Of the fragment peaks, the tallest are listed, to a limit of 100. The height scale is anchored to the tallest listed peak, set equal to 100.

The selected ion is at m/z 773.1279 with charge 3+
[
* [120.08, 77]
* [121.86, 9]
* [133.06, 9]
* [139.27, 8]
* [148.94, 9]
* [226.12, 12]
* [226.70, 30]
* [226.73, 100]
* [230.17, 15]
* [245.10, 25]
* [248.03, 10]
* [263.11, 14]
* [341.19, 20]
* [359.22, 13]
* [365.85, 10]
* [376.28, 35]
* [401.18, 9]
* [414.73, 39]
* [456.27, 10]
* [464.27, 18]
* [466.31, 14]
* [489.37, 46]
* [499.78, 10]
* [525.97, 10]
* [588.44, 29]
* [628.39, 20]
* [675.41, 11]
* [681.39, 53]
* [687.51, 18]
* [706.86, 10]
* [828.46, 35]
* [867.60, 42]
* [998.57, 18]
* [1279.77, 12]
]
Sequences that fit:
1) [TMT6plex]-EPPQFVALFQPM[Oxidation]VVLK[TMT6plex] [0.99]
Modified residues: a TMT 6/10/11-plex tag on the N-terminus, oxidation on M12 and a TMT 6/10/11-plex tag on K16
Formula: C105[13C]8H179N21[15N]2O26S
Calculated monoisotopic mass: 2316.3321 Da
Error: +12.8 ppm
Explained intensity: 55%
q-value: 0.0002
Residues the ladder does not order: P3-Q4, V6-A7, L8-Q10, P11-M12
Ions assigned: {"376.28": "y1", "489.37": "y2", "588.44": "y3", "687.51": "y4", "466.31": "y6++", "359.22": "b1", "456.27": "b2", "681.39": "b4", "828.46": "b5", "998.57": "b7", "867.60": "y6-CH4SO", "226.12": "internal PQ", "245.10": "internal PM[Oxidation]", "120.08": "F immonium", "230.17": "cleaved tag"}

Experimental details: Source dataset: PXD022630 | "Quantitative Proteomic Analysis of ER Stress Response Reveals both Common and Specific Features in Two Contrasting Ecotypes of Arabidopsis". The sample under study is from Arabidopsis thaliana. Sample details: material: whole seedlings. Enzymatic digestion was performed using trypsin. Acquired on Q Exactive with HCD.